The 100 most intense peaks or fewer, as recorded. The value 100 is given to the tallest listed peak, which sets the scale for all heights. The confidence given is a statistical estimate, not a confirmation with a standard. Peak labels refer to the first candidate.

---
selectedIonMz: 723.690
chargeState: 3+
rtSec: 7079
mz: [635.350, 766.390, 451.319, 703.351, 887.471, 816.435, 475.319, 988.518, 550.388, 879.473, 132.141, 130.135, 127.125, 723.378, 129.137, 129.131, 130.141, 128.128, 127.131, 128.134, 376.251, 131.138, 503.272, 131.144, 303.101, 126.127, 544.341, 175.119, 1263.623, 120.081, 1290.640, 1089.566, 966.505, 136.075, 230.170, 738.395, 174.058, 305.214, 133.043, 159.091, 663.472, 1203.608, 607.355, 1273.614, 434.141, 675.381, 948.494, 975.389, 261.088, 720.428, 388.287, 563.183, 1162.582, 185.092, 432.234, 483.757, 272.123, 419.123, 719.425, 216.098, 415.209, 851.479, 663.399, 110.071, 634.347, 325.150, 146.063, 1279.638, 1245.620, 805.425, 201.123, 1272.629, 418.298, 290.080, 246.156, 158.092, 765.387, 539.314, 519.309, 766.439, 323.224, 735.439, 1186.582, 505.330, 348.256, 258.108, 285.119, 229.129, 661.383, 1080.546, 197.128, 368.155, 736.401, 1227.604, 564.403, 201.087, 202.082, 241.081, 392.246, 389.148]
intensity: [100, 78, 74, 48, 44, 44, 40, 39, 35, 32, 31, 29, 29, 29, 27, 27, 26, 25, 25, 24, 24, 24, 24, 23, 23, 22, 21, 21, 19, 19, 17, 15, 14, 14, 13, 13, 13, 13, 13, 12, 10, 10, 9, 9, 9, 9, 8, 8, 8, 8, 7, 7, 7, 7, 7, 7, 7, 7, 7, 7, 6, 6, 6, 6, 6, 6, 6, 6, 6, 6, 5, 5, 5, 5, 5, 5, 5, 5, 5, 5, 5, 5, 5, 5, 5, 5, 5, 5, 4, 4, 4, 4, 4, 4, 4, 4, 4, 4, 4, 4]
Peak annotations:
| m/z | ion |
|---|---|
| 451.32 | y1 |
| 550.39 | y2 |
| 663.47 | y3 |
| 174.06 | b1 |
| 303.10 | b2 |
| 434.14 | b3 |
| 563.18 | b4 |
| 975.39 | b8 |
| 146.06 | a1 |
| 133.04 | imm C(cam) |
| 305.21 | whole tag |
| 126.13 | reporter |
| 127.13 | reporter |
| 127.13 | reporter |
| 128.13 | reporter |
| 128.13 | reporter |
| 129.13 | reporter |
| 129.14 | reporter |
| 130.14 | reporter |
| 130.14 | reporter |
| 131.14 | reporter |
| 131.14 | reporter |
| 132.14 | reporter |
Top candidate: [+42.0106]-MEMEQVNALC[+57.0215]EELVK[+304.2071]
Confidence in the match: very high, 99%
Next best: none close
Molecular formula: C85[13C]7H154N20[15N]2O31S3; Bond coverage: 8 of 14; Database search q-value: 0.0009; Taxon: Mus musculus; Neutral mass: 2168.048 Da
Apparently also in the isolation window: [+304.2071]-AVC[+57.0215]MLSNTTAIAEAWAR [z=3] - y1 175.12, y2 246.16, y3 432.23, b2 475.32, y4 503.27, b3 635.35, y6 703.35, b4 766.39, y7 816.44, b5 879.47, y8 887.47, b6 966.51, y9 988.52, b7 1080.55, y10 1089.57, y11 1203.61, y12 1290.64

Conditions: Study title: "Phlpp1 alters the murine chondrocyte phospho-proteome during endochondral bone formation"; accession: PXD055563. The biological material was derived from Mus musculus. The study asks whether the phosphatases Phlpp1 and Phlpp2 regulate endochondral ossification and how their loss changes chondrocyte signaling. Chondrocytes from wild type, Phlpp1-/-, Phlpp2-/- and Phlpp1/2 double knockout mice were profiled by TMTpro-multiplexed total and phospho-proteomics, alongside transcriptomics. Cell lysis in SDS/TEAB, S-trap trypsin digestion, TMTpro labelling, basic pH fractionation into 12 concatenated fractions; part analysed as total proteome, rest Fe-NTA phosphopeptide enriched; nanoLC C18 120 min gradient, Orbitrap Eclipse DDA. Sample details: material: chondrocytes; extract: total protein (unenriched); fraction: 02. The digest was prepared with trypsin.